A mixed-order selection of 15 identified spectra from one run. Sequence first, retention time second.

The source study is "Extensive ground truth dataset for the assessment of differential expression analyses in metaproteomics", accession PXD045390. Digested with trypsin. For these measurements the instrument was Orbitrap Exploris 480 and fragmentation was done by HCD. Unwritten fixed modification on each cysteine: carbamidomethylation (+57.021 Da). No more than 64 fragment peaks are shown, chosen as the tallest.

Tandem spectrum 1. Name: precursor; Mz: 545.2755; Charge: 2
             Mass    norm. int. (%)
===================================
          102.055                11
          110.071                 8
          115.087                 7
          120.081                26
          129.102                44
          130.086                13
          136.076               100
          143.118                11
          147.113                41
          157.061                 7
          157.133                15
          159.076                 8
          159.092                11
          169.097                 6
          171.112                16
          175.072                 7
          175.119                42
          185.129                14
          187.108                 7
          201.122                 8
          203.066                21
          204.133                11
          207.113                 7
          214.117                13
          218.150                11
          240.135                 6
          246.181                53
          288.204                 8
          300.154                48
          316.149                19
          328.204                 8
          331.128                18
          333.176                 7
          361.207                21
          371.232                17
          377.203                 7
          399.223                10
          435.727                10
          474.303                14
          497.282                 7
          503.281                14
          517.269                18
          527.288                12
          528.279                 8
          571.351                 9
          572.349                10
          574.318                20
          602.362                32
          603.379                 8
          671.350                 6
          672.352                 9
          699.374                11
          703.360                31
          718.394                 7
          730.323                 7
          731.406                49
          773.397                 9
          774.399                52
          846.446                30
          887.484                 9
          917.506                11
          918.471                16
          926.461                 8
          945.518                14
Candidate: SDLAEAGLEGK (prob. 0.99)
Assigned peaks:
ion	m/z
imm. E	102.06
y1-H2O	129.10
y1-NH3	130.09
y1	147.11
a2	175.07
y2-NH3	187.11
b2	203.07
y2	204.13
internal-DLA	300.15
b3	316.15
y3	333.18
y9-NH3(2+)	435.73
y5	503.28
y6	574.32
y7	703.36
y8	774.40
y9	887.48
Retention time: 55.9 min

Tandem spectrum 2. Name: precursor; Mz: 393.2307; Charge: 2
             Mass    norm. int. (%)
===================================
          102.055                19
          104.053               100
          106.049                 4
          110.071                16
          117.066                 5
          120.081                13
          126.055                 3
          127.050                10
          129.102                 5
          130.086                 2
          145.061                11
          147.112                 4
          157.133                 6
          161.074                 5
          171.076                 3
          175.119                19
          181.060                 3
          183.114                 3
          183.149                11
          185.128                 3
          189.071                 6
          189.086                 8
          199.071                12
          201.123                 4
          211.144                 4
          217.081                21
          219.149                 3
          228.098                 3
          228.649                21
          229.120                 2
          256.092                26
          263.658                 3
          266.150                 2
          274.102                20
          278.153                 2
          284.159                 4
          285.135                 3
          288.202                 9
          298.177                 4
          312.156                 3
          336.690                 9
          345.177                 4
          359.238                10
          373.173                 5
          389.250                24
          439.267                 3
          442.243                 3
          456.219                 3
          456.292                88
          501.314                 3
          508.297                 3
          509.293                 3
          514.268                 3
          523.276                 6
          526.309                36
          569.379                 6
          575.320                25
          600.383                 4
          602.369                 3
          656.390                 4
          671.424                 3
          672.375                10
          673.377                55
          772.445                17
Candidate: ESIPALR (prob. 0.98)
Assigned peaks:
ion	m/z
a1	102.06
y1	175.12
a2	189.09
b2-H2O	199.07
b2	217.08
y4(2+)	228.65
y2	288.20
internal-SIP	298.18
b3-H2O	312.16
y3	359.24
y4-NH3	439.27
y4	456.29
y5	569.38
Probable co-eluting peptide: MGSEVFHTLR (3+, m/z 392.87): b2 189.07, y3 389.25, y4 526.31, y5 673.38, y6 772.45
Retention time: 57.7 min

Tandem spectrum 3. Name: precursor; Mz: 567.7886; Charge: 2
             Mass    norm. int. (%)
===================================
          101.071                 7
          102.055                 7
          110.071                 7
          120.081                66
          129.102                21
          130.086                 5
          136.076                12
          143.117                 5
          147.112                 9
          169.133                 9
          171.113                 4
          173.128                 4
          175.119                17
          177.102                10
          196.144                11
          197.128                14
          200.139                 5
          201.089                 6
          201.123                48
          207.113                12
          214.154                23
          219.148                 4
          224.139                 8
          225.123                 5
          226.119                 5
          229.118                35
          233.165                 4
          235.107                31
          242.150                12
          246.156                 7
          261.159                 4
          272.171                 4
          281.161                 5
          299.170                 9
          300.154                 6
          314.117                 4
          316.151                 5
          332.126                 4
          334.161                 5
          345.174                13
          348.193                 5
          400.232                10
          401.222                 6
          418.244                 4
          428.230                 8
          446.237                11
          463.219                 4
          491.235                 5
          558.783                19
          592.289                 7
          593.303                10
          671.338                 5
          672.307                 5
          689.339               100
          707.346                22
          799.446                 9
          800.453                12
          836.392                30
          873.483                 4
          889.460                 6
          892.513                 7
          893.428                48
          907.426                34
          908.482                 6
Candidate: QLGFPTANMR (prob. 0.99)
Assigned peaks:
ion	m/z
a1	101.07
imm. F	120.08
internal-LG-CO	143.12
internal-LG	171.11
y1	175.12
a2	214.15
b2-H2O	224.14
b2-NH3	225.12
b2	242.15
b3-H2O	281.16
b3	299.17
y6(2+)	345.17
a4	418.24
b4-H2O	428.23
b4	446.24
y4	491.24
precursor-H2O(2+)	558.78
y5	592.29
y6-H2O	671.34
y6-NH3	672.31
y6	689.34
y7	836.39
y8	893.43
Probable co-eluting peptide: DLAENFAEAR (2+, m/z 568.27): b2 229.12, y2 246.16, b3 300.15, y5 593.30, y6 707.35, y8 907.43
Retention time: 74.0 min

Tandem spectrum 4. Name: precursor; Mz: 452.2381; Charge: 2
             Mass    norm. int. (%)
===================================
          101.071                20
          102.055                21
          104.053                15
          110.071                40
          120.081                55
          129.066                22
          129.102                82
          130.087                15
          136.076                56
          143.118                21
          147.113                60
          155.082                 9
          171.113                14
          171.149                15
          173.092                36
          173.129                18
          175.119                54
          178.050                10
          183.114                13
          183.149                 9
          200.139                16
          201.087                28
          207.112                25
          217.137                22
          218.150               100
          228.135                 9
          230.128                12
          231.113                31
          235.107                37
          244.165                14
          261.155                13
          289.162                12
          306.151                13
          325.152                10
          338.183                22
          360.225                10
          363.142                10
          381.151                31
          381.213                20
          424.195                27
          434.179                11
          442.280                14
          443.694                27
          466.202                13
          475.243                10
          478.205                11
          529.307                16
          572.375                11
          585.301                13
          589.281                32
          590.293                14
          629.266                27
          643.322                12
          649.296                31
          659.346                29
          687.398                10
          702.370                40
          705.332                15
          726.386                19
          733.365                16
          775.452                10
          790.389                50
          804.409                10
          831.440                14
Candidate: IGGM[+15.9949]SPLGR (prob. 0.99)
Assigned peaks:
ion	m/z
imm. M	104.05
a2	143.12
b2	171.11
y1	175.12
a3	200.14
b3	228.14
y4	442.28
y5	529.31
y8-CH4SO	726.39
y7	733.37
y8	790.39
Retention time: 47.4 min

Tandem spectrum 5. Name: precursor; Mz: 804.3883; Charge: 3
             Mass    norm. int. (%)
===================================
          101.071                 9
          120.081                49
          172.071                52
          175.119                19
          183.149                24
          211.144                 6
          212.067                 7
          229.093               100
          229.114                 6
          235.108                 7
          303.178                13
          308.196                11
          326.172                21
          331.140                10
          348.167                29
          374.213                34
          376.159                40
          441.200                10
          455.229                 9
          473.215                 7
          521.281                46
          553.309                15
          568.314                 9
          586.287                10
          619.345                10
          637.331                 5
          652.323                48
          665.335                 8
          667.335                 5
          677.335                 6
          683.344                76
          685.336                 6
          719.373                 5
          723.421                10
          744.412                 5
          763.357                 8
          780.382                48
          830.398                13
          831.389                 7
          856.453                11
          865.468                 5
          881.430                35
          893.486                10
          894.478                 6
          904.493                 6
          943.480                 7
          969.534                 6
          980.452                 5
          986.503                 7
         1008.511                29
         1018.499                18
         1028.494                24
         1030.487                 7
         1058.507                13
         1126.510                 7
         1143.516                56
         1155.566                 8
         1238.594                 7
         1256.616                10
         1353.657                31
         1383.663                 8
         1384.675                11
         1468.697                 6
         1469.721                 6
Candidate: NGGFPPLM[+15.9949]IDPIDFTQMFAQR (prob. 0.99)
Assigned peaks:
ion	m/z
imm. Q	101.07
imm. F	120.08
b2	172.07
y1	175.12
internal-PL-CO	183.15
internal-PL	211.14
b3-NH3	212.07
b3	229.09
y2	303.18
internal-PPL	308.20
internal-IDP	326.17
a4	348.17
y3	374.21
b4	376.16
internal-DPID	441.20
internal-PPLM[+15.9949]	455.23
b5	473.22
y4	521.28
internal-PPLM[+15.9949]I	568.31
internal-PLM[+15.9949]ID	586.29
y5	652.32
b7-H2O	665.34
y11(2+)	677.34
b7	683.34
y6-NH3	763.36
y6	780.38
b8	830.40
y7	881.43
b9	943.48
y17-CH4SO(2+)	986.50
y17(2+)	1018.50
y8	1028.49
b10	1058.51
y9-NH3	1126.51
y9	1143.52
b11	1155.57
y10-H2O	1238.59
y10	1256.62
y11	1353.66
b13	1383.66
b13 M+1	1384.68
y12	1468.70
Retention time: 130.6 min

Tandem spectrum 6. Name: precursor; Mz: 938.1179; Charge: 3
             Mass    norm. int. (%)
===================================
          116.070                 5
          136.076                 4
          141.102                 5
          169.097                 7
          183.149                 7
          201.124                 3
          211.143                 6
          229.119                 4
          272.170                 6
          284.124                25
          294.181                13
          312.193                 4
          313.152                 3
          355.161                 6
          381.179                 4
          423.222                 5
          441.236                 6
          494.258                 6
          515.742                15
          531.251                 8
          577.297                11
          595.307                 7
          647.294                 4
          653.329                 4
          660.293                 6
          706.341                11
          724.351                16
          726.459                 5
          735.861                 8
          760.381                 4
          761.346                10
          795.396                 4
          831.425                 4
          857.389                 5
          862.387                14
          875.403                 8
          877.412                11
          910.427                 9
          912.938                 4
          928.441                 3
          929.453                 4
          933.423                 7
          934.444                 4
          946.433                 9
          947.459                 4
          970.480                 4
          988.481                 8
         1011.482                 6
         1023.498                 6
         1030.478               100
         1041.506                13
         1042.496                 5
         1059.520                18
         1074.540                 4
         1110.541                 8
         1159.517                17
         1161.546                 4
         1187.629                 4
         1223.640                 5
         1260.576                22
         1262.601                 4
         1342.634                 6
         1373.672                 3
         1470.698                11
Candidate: LDLSTTEDLAPADPLTEPATTESGDRP (prob. 0.99)
Assigned peaks:
ion	m/z
y1	116.07
internal-AP-CO	141.10
internal-AP	169.10
internal-PL-CO	183.15
a2	201.12
internal-PL	211.14
b2	229.12
y2	272.17
internal-PAD	284.12
internal-PLT-H2O	294.18
internal-PLT	312.19
internal-APAD	355.16
y7(2+)	381.18
internal-PLTE	441.24
internal-PADPL	494.26
y10(2+)	515.74
y5	531.25
internal-PADPLT	595.31
y6	660.29
y14(2+)	735.86
b7	760.38
y7	761.35
b8-H2O	857.39
y8	862.39
b8	875.40
y17(2+)	877.41
y18(2+)	912.94
y9	933.42
b9-H2O	970.48
b9	988.48
y10	1030.48
b10-H2O	1041.51
b10	1059.52
y11	1159.52
y12	1260.58
b13	1342.63
y13	1373.67
y14	1470.70
Retention time: 114.8 min

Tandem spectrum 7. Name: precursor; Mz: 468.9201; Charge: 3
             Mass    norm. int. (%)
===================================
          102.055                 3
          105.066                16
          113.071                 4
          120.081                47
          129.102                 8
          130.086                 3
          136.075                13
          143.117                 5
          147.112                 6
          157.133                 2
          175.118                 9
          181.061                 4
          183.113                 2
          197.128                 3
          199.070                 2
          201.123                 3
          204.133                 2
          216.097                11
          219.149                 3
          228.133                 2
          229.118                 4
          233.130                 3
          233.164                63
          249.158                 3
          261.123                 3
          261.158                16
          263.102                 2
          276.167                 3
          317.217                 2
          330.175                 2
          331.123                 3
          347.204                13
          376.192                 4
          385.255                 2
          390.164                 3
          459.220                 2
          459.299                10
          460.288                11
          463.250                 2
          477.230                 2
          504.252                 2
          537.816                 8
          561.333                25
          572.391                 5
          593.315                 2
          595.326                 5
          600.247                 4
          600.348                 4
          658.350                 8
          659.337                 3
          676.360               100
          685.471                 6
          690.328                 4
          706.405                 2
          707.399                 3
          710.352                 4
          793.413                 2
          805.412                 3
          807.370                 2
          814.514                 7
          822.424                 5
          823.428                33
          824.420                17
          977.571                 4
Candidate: SQDPYELLGVKR (prob. 0.99)
Assigned peaks:
ion	m/z
imm. E	102.06
imm. Y	136.08
y1	175.12
b2-NH3	199.07
b2	216.10
b3	331.12
y3-NH3	385.26
y4	459.30
precursor-NH3(3+)	463.25
y9(2+)	537.82
y5	572.39
y10(2+)	595.33
y6	685.47
y7	814.51
y8	977.57
Retention time: 73.0 min

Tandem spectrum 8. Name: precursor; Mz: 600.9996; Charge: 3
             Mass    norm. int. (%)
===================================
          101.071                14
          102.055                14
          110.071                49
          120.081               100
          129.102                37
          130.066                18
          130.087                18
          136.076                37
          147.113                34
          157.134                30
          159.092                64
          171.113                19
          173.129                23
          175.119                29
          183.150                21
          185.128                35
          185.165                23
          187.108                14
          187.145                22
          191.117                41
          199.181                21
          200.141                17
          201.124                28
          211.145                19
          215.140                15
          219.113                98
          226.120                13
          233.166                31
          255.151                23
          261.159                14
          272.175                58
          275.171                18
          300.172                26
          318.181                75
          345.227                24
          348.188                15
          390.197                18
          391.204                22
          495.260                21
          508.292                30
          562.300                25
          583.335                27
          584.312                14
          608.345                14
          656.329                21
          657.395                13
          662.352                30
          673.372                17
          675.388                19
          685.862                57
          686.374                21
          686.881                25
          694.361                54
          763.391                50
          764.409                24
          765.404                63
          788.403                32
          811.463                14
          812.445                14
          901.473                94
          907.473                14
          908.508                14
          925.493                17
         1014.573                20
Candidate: AFVIPPSVNITNSLSNK (prob. 0.99)
Assigned peaks:
ion	m/z
imm. F	120.08
y1-H2O	129.10
y1-NH3	130.09
y1	147.11
a2	191.12
b2	219.11
y2	261.16
b3-H2O	300.17
b3	318.18
y3	348.19
internal-PPSVN	495.26
y6	662.35
y13(2+)	685.86
y7	763.39
b8	811.46
Retention time: 108.9 min

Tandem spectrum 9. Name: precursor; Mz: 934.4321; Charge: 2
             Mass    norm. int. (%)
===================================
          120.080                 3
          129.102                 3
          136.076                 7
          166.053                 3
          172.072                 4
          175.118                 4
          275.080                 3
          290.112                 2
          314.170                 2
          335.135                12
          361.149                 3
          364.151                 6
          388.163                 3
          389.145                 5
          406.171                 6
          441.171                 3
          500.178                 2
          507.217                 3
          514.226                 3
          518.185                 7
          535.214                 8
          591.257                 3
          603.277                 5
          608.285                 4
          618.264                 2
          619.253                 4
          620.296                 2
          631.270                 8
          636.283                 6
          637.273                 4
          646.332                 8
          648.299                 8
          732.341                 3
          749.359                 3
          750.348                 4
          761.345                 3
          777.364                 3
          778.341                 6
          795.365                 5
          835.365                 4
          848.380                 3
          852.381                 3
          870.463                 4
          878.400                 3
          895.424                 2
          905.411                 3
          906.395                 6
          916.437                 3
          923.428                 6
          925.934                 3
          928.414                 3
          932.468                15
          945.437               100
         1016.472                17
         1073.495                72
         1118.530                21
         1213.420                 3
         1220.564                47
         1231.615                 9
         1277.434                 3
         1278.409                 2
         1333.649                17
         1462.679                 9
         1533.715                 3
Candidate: GNYAELFGAPSDNNAATR (prob. 0.99)
Assigned peaks:
ion	m/z
imm. F	120.08
imm. Y	136.08
b2	172.07
y1	175.12
internal-AEL	314.17
b3	335.14
internal-YAE	364.15
b4-H2O	388.16
b4-NH3	389.15
b4	406.17
a5	507.22
b5-NH3	518.19
b5	535.21
b6-NH3	631.27
y6	646.33
b6	648.30
y7	761.35
b7-H2O	777.36
b7-NH3	778.34
b7	795.37
b8-NH3	835.37
y8	848.38
b8	852.38
a9	895.42
b9-H2O	905.41
b9-NH3	906.40
b9	923.43
y9-NH3	928.41
y9	945.44
y10	1016.47
y11	1073.50
y12	1220.56
y13	1333.65
y14	1462.68
y15	1533.72
Probable co-eluting peptide: FTCNLIGEPTGDSSAGIK (2+, m/z 933.95): b5 636.28, b6 749.36, y10 932.47, y12 1118.53, y13 1231.62
Retention time: 83.9 min

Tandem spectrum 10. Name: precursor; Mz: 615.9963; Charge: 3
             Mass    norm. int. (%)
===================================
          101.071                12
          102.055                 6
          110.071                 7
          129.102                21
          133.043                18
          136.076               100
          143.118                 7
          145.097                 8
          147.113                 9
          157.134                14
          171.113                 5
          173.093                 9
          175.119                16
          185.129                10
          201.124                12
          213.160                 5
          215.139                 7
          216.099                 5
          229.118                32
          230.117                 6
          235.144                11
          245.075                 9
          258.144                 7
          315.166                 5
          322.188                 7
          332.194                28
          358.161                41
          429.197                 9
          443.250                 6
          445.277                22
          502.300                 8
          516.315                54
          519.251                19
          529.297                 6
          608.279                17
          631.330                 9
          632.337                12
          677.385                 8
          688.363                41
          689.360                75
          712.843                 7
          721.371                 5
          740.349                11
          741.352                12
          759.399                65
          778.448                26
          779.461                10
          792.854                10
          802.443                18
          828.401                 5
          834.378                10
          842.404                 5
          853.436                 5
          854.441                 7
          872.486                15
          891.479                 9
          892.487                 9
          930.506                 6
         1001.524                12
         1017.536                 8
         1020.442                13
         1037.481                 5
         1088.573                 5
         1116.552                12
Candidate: ATSGLVTQASQLGLSQER (prob. 0.99)
Assigned peaks:
ion	m/z
imm. Q	101.07
imm. E	102.06
a2	145.10
b2	173.09
y1	175.12
y4	519.25
b6	529.30
y5	632.34
y6	689.36
y7	802.44
y8	930.51
y9	1017.54
y10	1088.57
Probable co-eluting peptide: AIHDNGPEGEKLYCVYVAIGQK (4+, m/z 616.06): y1 147.11, b2 185.13, b3 322.19, y3 332.19, y4 445.28, y5 516.32, b6 608.28, y7 778.45, b8 834.38, b10 1020.44
Retention time: 81.7 min

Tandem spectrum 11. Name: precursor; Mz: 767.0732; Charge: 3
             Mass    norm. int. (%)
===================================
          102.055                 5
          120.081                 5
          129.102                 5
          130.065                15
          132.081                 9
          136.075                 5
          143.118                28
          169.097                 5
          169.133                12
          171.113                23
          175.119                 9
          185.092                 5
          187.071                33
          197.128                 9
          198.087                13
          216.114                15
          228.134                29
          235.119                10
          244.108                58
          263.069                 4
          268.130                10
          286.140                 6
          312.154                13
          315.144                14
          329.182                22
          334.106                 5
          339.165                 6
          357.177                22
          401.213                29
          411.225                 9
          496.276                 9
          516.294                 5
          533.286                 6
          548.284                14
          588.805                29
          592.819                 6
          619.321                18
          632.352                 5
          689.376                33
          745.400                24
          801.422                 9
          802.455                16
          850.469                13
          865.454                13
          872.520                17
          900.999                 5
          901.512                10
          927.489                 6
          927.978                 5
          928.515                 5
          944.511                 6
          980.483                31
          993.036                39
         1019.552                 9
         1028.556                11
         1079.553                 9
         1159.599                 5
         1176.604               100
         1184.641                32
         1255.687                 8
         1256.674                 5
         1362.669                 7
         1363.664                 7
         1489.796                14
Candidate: GWAPSTPIPHAPADVIGVMNLR (prob. 0.99)
Assigned peaks:
ion	m/z
y1	175.12
a2	216.11
b2	244.11
internal-PST-H2O	268.13
internal-PST	286.14
b3	315.14
internal-PSTPI	496.28
internal-PIPHA	516.29
y4	533.29
y11(2+)	592.82
y5	632.35
y6	689.38
y14(2+)	745.40
y7	802.46
y16(2+)	850.47
y17(2+)	901.00
y18(2+)	944.51
y19(2+)	993.04
y20-H2O(2+)	1019.55
y20(2+)	1028.56
y11	1184.64
y12	1255.69
y14	1489.80
Probable co-eluting peptide: GLGEPVDVFAFPER (2+, m/z 766.89): b2 171.11, b3 228.13, b4 357.18, y3 401.21, y4 548.28, y5 619.32, y7 865.45, y8 980.48, y9 1079.55, y10 1176.60, y12 1362.67
Retention time: 115.4 min

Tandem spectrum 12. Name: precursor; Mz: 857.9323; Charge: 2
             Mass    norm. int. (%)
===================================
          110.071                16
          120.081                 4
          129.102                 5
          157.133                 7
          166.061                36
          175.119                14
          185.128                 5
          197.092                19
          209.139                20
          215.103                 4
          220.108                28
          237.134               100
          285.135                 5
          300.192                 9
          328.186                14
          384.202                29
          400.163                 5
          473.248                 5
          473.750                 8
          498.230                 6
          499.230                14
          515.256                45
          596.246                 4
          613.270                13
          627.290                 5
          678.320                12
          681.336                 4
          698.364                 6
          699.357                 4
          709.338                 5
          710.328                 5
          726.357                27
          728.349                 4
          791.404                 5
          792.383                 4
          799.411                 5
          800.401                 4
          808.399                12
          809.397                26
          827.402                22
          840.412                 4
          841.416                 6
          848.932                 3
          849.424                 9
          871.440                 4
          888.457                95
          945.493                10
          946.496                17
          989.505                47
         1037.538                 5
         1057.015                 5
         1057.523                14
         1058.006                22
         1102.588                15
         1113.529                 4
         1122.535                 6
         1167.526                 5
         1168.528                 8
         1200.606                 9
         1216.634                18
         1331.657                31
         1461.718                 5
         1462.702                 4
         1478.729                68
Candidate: VHFDNLTPLYPNER (prob. 0.99)
Assigned peaks:
ion	m/z
imm. H	110.07
imm. F	120.08
y1	175.12
a2	209.14
b2	237.13
internal-HF	285.14
b3	384.20
internal-HFD	400.16
y4-NH3	498.23
b4	499.23
y4	515.26
b5-NH3	596.25
b5	613.27
y5	678.32
a6	698.36
b6	726.36
y6	791.40
a7	799.41
y13(2+)	808.40
b7-H2O	809.40
b7	827.40
precursor-H2O(2+)	848.93
precursor-NH3(2+)	849.42
y7	888.46
y8	989.51
b9	1037.54
y9	1102.59
b10	1200.61
y10	1216.63
y11	1331.66
y12	1478.73
Retention time: 82.1 min

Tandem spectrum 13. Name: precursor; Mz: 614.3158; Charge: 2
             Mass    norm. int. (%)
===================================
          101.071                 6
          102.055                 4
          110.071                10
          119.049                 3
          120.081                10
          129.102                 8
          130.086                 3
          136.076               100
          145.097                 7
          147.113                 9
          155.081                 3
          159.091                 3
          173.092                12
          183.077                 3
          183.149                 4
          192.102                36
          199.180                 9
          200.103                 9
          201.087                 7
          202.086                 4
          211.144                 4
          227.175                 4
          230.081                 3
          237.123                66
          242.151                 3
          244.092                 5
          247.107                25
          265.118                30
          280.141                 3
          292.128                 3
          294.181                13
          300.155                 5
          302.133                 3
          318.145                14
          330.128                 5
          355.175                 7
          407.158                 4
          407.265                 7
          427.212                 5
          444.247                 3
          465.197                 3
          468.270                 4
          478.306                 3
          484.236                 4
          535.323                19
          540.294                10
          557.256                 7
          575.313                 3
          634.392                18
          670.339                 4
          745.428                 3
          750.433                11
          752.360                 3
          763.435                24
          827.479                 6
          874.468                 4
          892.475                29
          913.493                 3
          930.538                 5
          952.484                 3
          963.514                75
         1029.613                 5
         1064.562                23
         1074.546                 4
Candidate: YTAEEVGAIFK (prob. 0.99)
Assigned peaks:
ion	m/z
imm. E	102.06
imm. F	120.08
y1-H2O	129.10
y1-NH3	130.09
imm. Y	136.08
internal-TA-CO	145.10
y1	147.11
internal-TA-H2O	155.08
internal-TA	173.09
internal-AE-H2O	183.08
internal-AE	201.09
a2	237.12
internal-GAI	242.15
b2-H2O	247.11
b2	265.12
y2	294.18
internal-TAE	302.13
b3-H2O	318.15
internal-AEE	330.13
y3	407.27
b4	465.20
y4	478.31
y5	535.32
y6	634.39
y7-H2O	745.43
y7	763.44
y8-H2O	874.47
y8	892.48
y9	963.51
y10	1064.56
Retention time: 85.8 min

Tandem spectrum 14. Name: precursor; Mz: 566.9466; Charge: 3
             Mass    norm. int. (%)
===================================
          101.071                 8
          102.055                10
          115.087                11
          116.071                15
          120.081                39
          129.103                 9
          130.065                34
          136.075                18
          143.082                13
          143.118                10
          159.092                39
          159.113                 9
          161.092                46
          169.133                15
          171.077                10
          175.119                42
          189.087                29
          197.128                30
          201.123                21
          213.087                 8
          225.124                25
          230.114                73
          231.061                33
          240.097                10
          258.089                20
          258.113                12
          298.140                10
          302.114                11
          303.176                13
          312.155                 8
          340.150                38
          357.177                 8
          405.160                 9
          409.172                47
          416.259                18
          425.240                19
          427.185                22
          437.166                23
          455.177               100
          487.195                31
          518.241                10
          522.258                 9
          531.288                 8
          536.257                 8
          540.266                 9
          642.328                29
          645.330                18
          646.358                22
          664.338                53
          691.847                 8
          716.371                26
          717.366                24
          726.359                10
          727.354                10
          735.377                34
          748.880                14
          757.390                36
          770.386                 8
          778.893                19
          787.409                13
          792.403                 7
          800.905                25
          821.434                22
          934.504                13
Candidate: WDPVIDWAANDLGAR (prob. 0.99)
Assigned peaks:
ion	m/z
imm. W	159.09
y1	175.12
b2	302.11
y3	303.18
y4	416.26
y5	531.29
y12-NH3(2+)	642.33
y6	645.33
y7	716.37
b6	726.36
y8-NH3	770.39
y8	787.41
Retention time: 119.9 min

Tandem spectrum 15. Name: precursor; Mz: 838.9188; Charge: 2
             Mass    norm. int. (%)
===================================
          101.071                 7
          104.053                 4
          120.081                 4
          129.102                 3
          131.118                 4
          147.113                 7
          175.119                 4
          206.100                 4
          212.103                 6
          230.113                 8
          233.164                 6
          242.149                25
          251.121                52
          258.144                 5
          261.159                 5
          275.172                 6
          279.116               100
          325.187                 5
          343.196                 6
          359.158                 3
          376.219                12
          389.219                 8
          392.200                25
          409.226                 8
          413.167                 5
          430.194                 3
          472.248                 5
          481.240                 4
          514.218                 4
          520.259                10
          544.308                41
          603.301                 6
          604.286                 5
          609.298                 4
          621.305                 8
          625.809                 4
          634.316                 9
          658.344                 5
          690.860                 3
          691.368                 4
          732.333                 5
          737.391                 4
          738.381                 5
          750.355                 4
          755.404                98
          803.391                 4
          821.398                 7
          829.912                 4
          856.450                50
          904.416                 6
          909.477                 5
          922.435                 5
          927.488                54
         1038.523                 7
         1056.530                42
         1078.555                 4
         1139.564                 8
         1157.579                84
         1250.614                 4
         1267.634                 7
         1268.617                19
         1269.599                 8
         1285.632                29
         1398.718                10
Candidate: MFIQTEATPNPATQK (prob. 0.99)
Assigned peaks:
ion	m/z
imm. Q	101.07
imm. M	104.05
imm. F	120.08
y1-H2O	129.10
y1	147.11
internal-PN	212.10
internal-QT	230.11
internal-FI-CO	233.16
internal-IQ	242.15
a2	251.12
y2-NH3	258.14
internal-FI	261.16
y2	275.17
b2	279.12
internal-IQT-H2O	325.19
internal-IQT	343.20
internal-QTE	359.16
y3	376.22
internal-FIQ	389.22
b3	392.20
internal-QTEA	430.19
internal-PNPAT	481.24
b4	520.26
y5	544.31
b5-H2O	603.30
internal-PNPATQ	609.30
b5	621.31
y12-H2O(2+)	634.32
y6	658.34
y13-H2O(2+)	690.86
b6-H2O	732.33
y7-H2O	737.39
y7-NH3	738.38
b6	750.36
y7	755.40
precursor-H2O(2+)	829.91
y8	856.45
b8-H2O	904.42
y9-H2O	909.48
b8	922.44
y9	927.49
y10-H2O	1038.52
y10	1056.53
y11-H2O	1139.56
y11	1157.58
y12-H2O	1267.63
y12-NH3	1268.62
y12	1285.63
y13	1398.72
Retention time: 71.1 min